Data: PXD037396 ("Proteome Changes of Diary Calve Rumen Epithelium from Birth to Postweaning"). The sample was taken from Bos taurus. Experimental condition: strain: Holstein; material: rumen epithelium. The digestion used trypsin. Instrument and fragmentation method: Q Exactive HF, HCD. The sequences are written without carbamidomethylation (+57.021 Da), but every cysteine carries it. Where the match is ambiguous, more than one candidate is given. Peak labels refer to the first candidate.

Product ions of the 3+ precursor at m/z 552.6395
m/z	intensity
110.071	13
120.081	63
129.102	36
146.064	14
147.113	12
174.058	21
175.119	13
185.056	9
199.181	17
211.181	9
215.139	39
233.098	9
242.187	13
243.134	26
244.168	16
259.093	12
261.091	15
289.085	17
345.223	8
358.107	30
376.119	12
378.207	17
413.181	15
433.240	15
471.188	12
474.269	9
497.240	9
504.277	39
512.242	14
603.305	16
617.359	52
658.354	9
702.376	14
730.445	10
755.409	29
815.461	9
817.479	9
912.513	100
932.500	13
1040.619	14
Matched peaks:
175.119	y1
345.223	y3
474.269	y4
603.305	y5
702.376	y6
815.461	y7
912.513	y8
243.134	b2
215.139	a2
Suggested sequence: LEEMLKPLVEEGLR, almost certain
Formula: C73H126N18O23S
Monoisotopic mass: 1654.8964 Da
Matched intensity: 29%
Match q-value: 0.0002
Precursor neutral mass: 1654.897 Da
Order not shown by the fragments: L1-E2, E3-K6, G12-L13